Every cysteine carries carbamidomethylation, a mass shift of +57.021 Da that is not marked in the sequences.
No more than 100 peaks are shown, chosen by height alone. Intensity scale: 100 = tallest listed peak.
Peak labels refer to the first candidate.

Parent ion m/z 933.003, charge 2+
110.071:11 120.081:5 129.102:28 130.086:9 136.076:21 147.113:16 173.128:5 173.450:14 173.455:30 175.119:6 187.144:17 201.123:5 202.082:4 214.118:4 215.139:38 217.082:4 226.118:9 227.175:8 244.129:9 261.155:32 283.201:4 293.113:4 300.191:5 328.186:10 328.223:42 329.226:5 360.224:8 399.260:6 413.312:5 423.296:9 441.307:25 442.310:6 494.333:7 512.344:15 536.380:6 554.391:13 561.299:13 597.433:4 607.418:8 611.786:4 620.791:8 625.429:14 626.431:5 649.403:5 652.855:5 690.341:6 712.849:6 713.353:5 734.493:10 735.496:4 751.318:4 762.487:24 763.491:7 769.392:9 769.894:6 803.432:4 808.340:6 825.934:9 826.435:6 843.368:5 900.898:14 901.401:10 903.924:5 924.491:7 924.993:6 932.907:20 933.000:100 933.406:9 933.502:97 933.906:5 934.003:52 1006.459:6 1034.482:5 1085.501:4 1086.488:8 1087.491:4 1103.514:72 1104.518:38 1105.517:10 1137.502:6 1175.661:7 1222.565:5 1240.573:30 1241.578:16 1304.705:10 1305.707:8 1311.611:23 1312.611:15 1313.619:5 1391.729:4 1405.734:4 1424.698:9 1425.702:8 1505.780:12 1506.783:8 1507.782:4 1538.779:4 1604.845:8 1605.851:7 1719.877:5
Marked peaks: 147.113 y1 +K, 261.155 y2 +N, 360.224 y3 +V, 561.299 y5 +SN, 690.341 y6 +E, 1006.459 y9 +NMA, 1103.514 y10 +P, 1240.573 y11 +H, 620.791 y11++, 1311.611 y12 +A, 1424.698 y13 +L, 712.849 y13++, 769.392 y14++ +L, 825.934 y15++ +I, 215.139 b2 +TL, 328.223 b3 +I, 441.307 b4 +L, 554.391 b5 +L, 625.429 b6 +A, 762.487 b7 +H, 1175.661 b11, 1304.705 b12 +E, 652.855 b12++, 1391.729 b13 +S, 1505.780 b14 +N, 1604.845 b15 +V, 129.102 y1-H2O, 130.086 y1-NH3, 244.129 y2-NH3, 1085.501 y10-H2O, 1086.488 y10-NH3, 1222.565 y11-H2O, 611.786 y11-H2O++, 423.296 b4-H2O, 536.380 b5-H2O, 607.418 b6-H2O, 187.144 a2, 413.312 a4, 597.433 a6, 734.493 a7, 924.491 precursor-NH3++, 933.000 precursor++, 202.082 internal-SN, 214.118 internal-NV, 217.082 internal-ES, 227.175 internal-LI, 110.071 immonium H, 329.226 b3 isotope, 442.310 b4 isotope, 626.431 b6 isotope, 713.353 y13++ isotope, 735.496 a7 isotope, 763.491 b7 isotope, 769.894 y14++ isotope, 826.435 y15++ isotope, 924.993 precursor-NH3++ isotope, 933.502 precursor++ isotope, 934.003 precursor++ 2nd isotope, 1087.491 y10-NH3 isotope, 1104.518 y10 isotope, 1105.517 y10 2nd isotope, 1241.578 y11 isotope, 1305.707 b12 isotope, 1312.611 y12 isotope, 1313.619 y12 2nd isotope, 1425.702 y13 isotope, 1506.783 b14 isotope, 1507.782 b14 2nd isotope, 1605.851 b15 isotope
Peptide call: TLILLAHPNMAESNVNK
Est. probability: 99%
Other candidates: none close
PTMs: none
Monoisotopic mass: 1863.9877 Da
Share of listed intensity explained: 80%
Bonds covered: 13 of 16
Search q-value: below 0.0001
Observed mass: 1863.991 Da

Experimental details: Species in the dataset: Sulfurospirillum multivorans and Sulfurospirillum cavolei NBRC 109482. Sample conditions: material: cells; extract: crude extract, short SDS gel cleanup. The protein sample was treated with trypsin for digestion. Precursors were fragmented using HCD; instrument: Orbitrap Fusion.